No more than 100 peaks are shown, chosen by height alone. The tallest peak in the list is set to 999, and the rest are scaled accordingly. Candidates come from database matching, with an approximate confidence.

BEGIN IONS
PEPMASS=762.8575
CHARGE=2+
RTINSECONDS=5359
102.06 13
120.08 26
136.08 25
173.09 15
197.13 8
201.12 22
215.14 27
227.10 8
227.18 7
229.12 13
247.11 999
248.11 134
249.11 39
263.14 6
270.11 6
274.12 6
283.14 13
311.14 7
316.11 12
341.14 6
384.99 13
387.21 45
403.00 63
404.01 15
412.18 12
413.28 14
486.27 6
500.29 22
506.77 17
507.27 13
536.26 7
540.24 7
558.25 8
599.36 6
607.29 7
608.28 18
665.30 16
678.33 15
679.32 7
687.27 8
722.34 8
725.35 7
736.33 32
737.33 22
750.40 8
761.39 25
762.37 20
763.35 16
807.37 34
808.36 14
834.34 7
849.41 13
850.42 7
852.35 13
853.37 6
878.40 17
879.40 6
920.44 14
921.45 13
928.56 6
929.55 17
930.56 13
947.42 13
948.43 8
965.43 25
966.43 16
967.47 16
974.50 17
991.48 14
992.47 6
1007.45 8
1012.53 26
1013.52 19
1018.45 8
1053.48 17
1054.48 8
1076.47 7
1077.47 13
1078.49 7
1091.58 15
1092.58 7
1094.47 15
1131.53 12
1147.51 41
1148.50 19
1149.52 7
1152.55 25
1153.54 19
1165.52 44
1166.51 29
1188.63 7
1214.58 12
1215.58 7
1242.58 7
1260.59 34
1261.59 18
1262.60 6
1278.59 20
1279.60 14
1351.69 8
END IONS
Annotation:
- 102.06: imm E
- 120.08: imm F
- 247.11: y2
- 248.11: y2 iso1
- 270.11: b3-18
- 341.14: b4-18
- 412.18: b5-18
- 540.24: b7-18
- 558.25: b7
- 687.27: b8-18
- 834.34: b9-18
- 852.35: b9
- 947.42: b10-18
- 948.43: b10-18 iso1
- 965.43: b10
- 966.43: b10 iso1
- 967.47: y8
- 974.50: y9-64
- 1076.47: b11-18
- 1094.47: b11
- 1147.51: b12-18
- 1165.52: b12
- 1260.59: b13-18
- 1261.59: b13-18 iso1
- 1262.60: b13-18 iso2
- 1278.59: b13
Match: GTEAAGAM[+15.9949]FLEAIPM (confidence 80%)
Measured neutral mass: 1523.700 Da

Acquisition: Sample: Homo sapiens. The sample: material: tracheal aspirate; clinical group: intubated premature infant with lung injury. Digestion was done with trypsin. The peptide ions were fragmented by HCD; the mass spectrometer was Q Exactive.